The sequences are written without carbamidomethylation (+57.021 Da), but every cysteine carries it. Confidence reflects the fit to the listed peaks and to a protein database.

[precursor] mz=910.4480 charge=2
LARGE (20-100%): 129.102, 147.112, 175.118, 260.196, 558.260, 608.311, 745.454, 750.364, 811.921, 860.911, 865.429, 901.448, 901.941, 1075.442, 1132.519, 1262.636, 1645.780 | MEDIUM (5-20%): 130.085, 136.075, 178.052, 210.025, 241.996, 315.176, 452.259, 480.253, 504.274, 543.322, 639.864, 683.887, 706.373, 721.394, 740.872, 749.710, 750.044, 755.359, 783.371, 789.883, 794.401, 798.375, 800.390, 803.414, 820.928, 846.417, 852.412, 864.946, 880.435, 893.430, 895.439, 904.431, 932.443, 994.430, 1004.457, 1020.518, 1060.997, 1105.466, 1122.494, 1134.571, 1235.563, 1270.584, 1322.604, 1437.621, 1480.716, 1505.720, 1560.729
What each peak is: none
Peptide call: unassigned
Precursor neutral mass: 1818.881 Da

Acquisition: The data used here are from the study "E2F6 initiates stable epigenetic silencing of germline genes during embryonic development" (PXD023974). Sample from Mus musculus. Conditions of this sample: strain: E14TG2a embryonic stem cells; material: nuclear extract; genotype: 3xHA-E2F6 expressing; treatment: anti-HA immunoprecipitation. Instrument of acquisition: Q Exactive Plus.